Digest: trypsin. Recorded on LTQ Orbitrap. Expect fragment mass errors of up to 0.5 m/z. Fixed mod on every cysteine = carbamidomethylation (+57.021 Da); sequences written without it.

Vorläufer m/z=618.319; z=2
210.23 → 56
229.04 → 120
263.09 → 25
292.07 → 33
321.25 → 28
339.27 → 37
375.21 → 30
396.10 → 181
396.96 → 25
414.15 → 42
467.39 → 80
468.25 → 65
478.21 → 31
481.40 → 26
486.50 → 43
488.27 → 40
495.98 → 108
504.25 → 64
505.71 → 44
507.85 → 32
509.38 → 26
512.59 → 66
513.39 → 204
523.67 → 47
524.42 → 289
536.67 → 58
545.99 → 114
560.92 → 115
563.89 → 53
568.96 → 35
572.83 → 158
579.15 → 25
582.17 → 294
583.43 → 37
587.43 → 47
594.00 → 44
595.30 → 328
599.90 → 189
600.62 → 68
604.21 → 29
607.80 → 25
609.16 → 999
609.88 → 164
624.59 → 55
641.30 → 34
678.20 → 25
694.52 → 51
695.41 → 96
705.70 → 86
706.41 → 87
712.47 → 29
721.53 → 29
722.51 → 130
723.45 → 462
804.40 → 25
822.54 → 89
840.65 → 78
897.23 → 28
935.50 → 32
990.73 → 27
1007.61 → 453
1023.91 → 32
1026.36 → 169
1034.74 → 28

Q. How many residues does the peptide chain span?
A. Length: 13 residues.

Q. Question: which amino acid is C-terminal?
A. Lysine (K).

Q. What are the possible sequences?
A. VEANVQAGAGEGK(+6)
Conf.: 99%
Other candidates: none found

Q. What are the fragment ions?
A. y2 at 210.23, y3 at 339.27, y5 at 467.39, y6 at 524.42, y7 at 595.30, y8 at 723.45, y9 at 822.54, y11 at 1007.61, b2 at 229.04, b4 at 414.15, b5 at 513.39, b6 at 641.30, b7 at 712.47, b9 at 840.65, b11 at 1026.36, y3-H2O at 321.25, y8-NH3 at 706.41, b7-H2O at 694.52, b7-NH3 at 695.41, y4 or b4-H2O at 396.10, p-H2O^2 at 609.16

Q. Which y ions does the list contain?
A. y2, y3, y5, y6, y7, y8, y9 and y11.

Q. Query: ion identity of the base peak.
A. The signal at m/z 609.16 corresponds to p-H2O^2, namely the whole peptide after loss of water.